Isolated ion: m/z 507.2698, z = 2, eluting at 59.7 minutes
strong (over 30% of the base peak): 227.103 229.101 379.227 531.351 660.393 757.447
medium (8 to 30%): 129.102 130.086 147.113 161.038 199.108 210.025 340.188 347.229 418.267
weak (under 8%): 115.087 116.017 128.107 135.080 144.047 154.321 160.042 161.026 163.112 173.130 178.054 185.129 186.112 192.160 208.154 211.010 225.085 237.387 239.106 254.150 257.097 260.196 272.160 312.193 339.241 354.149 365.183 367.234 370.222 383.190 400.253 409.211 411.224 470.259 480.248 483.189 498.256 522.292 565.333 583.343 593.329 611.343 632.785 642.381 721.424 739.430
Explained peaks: 147.11 (y1), 260.20 (y2), 347.23 (y3), 418.27 (y4), 531.35 (y5), 660.39 (y6), 757.45 (y7), 379.23 (y7++), 257.10 (b2), 354.15 (b3), 483.19 (b4), 129.10 (y1-H2O), 130.09 (y1-NH3), 400.25 (y4-H2O), 642.38 (y6-H2O), 739.43 (y7-H2O), 370.22 (y7-H2O++), 116.02 (a1), 229.10 (a2), 185.13 (int. LA), 199.11 (int. PE-CO), 227.10 (int. PE), 254.15 (int. LAS-H2O), 272.16 (int. LAS), 340.19 (int. IPE), 411.22 (int. PELA), 498.26 (int. PELAS), 611.34 (int. PELASL)
Sequence: C[+39.9949]IPELASLK
Match confidence: more likely than not

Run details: Proteins were digested with trypsin. Fragment spectra were generated by HCD and measured on Q Exactive.